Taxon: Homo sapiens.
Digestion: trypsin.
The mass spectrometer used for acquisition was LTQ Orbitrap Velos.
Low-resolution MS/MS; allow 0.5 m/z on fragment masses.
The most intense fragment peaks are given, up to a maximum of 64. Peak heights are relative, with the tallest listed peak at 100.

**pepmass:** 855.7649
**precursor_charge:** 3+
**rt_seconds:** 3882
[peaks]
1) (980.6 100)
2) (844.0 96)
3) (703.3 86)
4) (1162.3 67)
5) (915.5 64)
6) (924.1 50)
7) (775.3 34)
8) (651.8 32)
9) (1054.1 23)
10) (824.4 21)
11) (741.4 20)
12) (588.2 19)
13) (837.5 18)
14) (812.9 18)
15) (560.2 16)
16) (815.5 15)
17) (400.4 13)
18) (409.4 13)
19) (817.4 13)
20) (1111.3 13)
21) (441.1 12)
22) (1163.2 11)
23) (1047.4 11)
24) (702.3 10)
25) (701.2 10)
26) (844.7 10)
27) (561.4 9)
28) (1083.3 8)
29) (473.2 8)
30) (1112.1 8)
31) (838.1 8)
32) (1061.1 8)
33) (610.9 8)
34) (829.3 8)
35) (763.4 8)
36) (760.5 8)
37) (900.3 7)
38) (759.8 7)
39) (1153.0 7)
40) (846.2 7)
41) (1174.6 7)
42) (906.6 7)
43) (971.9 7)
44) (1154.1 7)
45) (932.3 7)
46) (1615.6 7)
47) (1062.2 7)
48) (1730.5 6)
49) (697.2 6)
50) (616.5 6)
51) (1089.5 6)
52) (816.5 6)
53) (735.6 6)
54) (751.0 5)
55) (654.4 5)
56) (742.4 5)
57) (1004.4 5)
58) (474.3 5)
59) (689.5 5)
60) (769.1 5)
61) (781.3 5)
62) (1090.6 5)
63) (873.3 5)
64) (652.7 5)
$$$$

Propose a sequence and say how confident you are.
  ELTDFLQAETDKLEDEKSGLQR (secure)

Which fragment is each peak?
{"473.2": "y4", "560.2": "y5", "409.4": "y7++", "932.3": "y8", "1174.6": "y10", "651.8": "y11++", "759.8": "y13++", "824.4": "y14++", "924.1": "y16++", "616.5": "y16+++", "980.6": "y17++", "1054.1": "y18++", "703.3": "y18+++", "1111.3": "y19++", "741.4": "y19+++", "1162.3": "y20++", "775.3": "y20+++", "812.9": "y21+++", "1047.4": "b9", "815.5": "y14-H2O++", "1153.0": "y20-H2O++", "441.1": "b4-H2O", "701.2": "b6-H2O", "829.3": "b7-H2O", "900.3": "b8-H2O", "1615.6": "b14-H2O", "588.2": "b5-H2O or y10++", "817.4": "y7 or b14++"}